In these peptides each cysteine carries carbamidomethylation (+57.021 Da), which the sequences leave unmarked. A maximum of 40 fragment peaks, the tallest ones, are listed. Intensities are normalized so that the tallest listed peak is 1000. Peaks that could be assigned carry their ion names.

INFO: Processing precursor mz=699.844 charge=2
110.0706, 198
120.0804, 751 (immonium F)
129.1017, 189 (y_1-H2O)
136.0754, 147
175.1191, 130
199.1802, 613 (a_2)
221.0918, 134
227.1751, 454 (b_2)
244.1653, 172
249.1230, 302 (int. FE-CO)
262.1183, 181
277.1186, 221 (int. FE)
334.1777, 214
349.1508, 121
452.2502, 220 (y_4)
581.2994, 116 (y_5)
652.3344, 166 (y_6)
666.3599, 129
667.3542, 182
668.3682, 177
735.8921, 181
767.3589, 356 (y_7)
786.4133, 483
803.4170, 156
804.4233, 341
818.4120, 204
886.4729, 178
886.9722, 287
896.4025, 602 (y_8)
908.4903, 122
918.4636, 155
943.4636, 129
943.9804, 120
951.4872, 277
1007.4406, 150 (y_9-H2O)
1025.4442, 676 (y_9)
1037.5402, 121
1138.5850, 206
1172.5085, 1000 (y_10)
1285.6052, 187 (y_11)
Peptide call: LLFEEDAEFSAK
Confidence in the match: 99%
Share of listed intensity explained: 56%
Neutral mass: 1397.673 Da
Order not shown by the fragments: F9-K12

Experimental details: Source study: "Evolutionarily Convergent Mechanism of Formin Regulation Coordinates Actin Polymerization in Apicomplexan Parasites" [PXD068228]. The specimen is from Toxoplasma gondii ME49. Digest: trypsin. The peptides were measured on Orbitrap Eclipse.